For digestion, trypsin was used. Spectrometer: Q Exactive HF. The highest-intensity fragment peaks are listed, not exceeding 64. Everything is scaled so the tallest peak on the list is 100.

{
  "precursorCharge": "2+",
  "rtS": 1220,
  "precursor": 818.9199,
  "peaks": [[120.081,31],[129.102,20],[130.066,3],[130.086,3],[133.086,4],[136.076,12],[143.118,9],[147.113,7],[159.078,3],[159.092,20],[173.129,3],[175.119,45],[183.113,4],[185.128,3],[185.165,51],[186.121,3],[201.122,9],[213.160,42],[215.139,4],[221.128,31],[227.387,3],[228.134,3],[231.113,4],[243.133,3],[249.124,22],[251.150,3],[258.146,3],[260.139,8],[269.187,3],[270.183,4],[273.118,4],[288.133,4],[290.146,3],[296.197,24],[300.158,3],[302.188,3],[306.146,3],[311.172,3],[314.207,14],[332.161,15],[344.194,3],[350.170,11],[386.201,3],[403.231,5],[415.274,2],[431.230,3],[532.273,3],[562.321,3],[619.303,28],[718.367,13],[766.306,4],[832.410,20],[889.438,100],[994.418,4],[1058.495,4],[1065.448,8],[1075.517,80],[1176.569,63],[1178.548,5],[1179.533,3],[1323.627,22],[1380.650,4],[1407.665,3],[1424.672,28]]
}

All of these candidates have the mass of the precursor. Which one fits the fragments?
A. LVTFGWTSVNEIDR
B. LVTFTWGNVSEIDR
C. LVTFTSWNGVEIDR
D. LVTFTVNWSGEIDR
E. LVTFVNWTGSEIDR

B

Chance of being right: 0.99
Marked peaks:
ion	m/z
Imm-F	120.081
Imm-W	159.092
VT-CO internal	173.129
y_1	175.119
VT-H2O internal	183.113
a_2	185.165
VT internal	201.122
b_2	213.160
EI-CO internal	215.139
TF-CO internal	221.128
TF-H2O internal	231.113
EI internal	243.133
TF internal	249.124
TW-CO internal	260.139
y_2-NH3	273.118
TW internal	288.133
y_2	290.146
b_3-H2O	296.197
b_3	314.207
TFT-H2O internal	332.161
TFT internal	350.170
y_3-NH3	386.201
y_3	403.231
y_4	532.273
b_5	562.321
y_5	619.303
y_6	718.367
y_7	832.410
y_8	889.438
y_9-NH3	1058.495
y_9	1075.517
y_10	1176.569
y_11	1323.627
y_12-NH3	1407.665
y_12	1424.672